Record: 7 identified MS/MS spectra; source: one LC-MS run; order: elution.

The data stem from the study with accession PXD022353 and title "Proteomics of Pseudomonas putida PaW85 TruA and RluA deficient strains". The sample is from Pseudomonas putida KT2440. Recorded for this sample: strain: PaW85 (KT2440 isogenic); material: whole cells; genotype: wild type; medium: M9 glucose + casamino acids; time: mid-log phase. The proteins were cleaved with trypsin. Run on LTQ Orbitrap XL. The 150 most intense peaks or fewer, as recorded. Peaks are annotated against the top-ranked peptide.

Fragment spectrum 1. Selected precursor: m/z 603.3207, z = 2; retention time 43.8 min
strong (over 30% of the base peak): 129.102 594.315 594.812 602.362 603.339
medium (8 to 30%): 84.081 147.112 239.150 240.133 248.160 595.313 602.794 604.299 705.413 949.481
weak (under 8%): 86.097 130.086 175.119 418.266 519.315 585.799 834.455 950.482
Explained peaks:
147.112 y1+
248.160 y2+
418.266 y4+
519.315 y5+
705.413 y7+
834.455 y8+
949.481 y9+
129.102 y1-H2O+
130.086 y1-NH3+
239.150 b2-H2O+
240.133 b2-NH3+
594.315 precursor-H2O++
594.812 precursor-NH3++
84.081 Imm-K-NH3
86.097 Imm-L/I
595.313 precursor-NH3++ isotope
950.482 y9+ isotope
Proposed sequence: QKDESVTGLTK
Confidence in the match: 99%
Explained intensity: 52%; Bond coverage: 7 of 10; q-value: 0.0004

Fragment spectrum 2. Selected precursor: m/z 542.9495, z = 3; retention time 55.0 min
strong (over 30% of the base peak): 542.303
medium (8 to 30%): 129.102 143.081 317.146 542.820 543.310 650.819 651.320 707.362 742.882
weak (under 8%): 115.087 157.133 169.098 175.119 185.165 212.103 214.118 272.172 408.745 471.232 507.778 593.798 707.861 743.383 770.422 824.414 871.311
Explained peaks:
175.119 y1+
507.778 y8++
593.798 y10++
650.819 y11++
707.362 y12++
742.882 y13++
143.081 b2+
214.118 b3+
115.087 a2+
651.320 y11++ isotope
707.861 y12++ isotope
743.383 y13++ isotope
Proposed sequence: AAALNGDIAQNQRER
Confidence in the match: 90%
Explained intensity: 36%; Bond coverage: 6 of 14; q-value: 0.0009; Protein match: ATP-dependent RNA helicase DeaD (deaD, Q88LR1); Position in protein: 272-286

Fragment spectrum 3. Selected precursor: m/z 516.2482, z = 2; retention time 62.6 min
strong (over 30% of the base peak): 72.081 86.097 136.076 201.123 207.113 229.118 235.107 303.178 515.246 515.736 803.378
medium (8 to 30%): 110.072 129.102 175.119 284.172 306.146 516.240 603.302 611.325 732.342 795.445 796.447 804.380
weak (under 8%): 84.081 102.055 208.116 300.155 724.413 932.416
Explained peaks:
175.119 y1+
303.178 y2+
603.302 y4+
732.342 y5+
803.378 y6+
932.416 y7+
229.118 b2+
300.155 b3+
201.123 a2+
72.081 Imm-V
102.055 Imm-E
804.380 y6+ isotope
Proposed sequence: VEAEWNQR
Confidence in the match: 99%
Explained intensity: 42%; Bond coverage: 6 of 7; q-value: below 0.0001; Protein match: Transketolase (tktA, Q88D62); Position in protein: 302-309

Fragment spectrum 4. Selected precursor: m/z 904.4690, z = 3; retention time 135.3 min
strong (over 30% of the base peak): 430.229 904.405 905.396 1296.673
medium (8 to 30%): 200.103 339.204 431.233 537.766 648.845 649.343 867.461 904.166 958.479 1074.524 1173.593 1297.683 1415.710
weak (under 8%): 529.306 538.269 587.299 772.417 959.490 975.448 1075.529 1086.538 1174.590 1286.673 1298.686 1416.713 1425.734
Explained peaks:
430.229 y4+
529.306 y5+
772.417 y8+
958.479 y10+
1086.538 y11+
1296.673 y13+
648.845 y13++
1425.734 y14+
200.103 b2+
975.448 b9+
1074.524 b10+
537.766 b10++
1173.593 b11+
587.299 b11++
1286.673 b12+
1415.710 b13+
339.204 int. PIQ
431.233 y4+ isotope
538.269 b10++ isotope
649.343 y13++ isotope
959.490 y10+ isotope
1075.529 b10+ isotope
1174.590 b11+ isotope
1297.683 y13+ isotope
1298.686 y13+ 2nd isotope
1416.713 b13+ isotope
Proposed sequence: AQISDKTC(cam)AVVIEPIQGESGVVPADK
Confidence in the match: 90%
Explained intensity: 65%; Bond coverage: 11 of 25; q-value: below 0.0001; Protein match: Acetylornithine aminotransferase (argD, P59319); Position in protein: 181-206

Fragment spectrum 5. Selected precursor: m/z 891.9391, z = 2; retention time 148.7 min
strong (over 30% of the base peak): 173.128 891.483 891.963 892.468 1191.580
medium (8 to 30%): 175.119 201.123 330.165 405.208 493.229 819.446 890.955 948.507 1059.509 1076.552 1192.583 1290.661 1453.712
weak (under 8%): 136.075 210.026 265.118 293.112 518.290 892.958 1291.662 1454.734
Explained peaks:
175.119 y1+
405.208 y3+
518.290 y4+
819.446 y7+
948.507 y8+
1076.552 y9+
1191.580 y10+
1290.661 y11+
1453.712 y12+
201.123 b2+
330.165 b3+
493.229 b4+
173.128 a2+
265.118 int. EY-CO
293.112 int. EY
136.075 Imm-Y
1192.583 y10+ isotope
1291.662 y11+ isotope
Proposed sequence: SLEYVDQESTLITER
Confidence in the match: 99%
Explained intensity: 52%; Bond coverage: 10 of 14; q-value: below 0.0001; Protein match: Uncharacterized protein (PP_5651, A0A140FWK1); Position in protein: 127-141

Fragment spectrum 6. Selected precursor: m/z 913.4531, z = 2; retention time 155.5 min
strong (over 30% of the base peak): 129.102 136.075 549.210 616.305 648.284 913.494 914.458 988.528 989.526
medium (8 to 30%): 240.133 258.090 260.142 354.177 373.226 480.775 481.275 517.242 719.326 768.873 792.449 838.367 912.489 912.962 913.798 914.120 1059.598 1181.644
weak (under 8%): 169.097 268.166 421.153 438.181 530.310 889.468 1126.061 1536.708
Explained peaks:
838.367 y7+
260.142 b2+
373.226 b3+
889.468 b9+
988.528 b10+
1536.708 b14+
768.873 b14++
268.166 int. LPG
354.177 int. PGGAA
421.153 int. PC(cam)Y
517.242 int. PGGAAY
549.210 int. PC(cam)YQ
648.284 int. PC(cam)YQV
136.075 Imm-Y
989.526 b10+ isotope
Proposed sequence: MKLPGGAAYVPC(cam)YQVAT
Confidence in the match: 90%
Explained intensity: 44%; Bond coverage: 5 of 16; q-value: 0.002; Protein match: AMP nucleosidase (PP_3662, Q88GQ6); Position in protein: 441-457

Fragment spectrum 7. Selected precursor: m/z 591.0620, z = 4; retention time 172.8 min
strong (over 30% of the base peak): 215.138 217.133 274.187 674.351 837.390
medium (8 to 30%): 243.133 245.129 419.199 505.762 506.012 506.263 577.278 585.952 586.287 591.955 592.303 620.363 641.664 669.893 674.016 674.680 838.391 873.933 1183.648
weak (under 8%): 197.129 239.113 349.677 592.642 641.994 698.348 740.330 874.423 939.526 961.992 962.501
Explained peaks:
274.187 y2+
577.278 y5+
837.390 y7+
419.199 y7++
961.992 y16++
641.664 y16+++
674.016 y17+++
505.762 y17++++
243.133 b2+
215.138 a2+
197.129 int. VP
217.133 int. PF-CO
245.129 int. PF
506.012 y17++++ isotope
506.263 y17++++ 2nd isotope
641.994 y16+++ isotope
674.351 y17+++ isotope
674.680 y17+++ 2nd isotope
838.391 y7+ isotope
962.501 y16++ isotope
Proposed sequence: EIVPFIIRPDESKPYGMDVR
Confidence in the match: 90%
Explained intensity: 79%; Bond coverage: 6 of 19; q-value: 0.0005; Protein match: Arginine deiminase (arcA, Q88P52); Position in protein: 300-319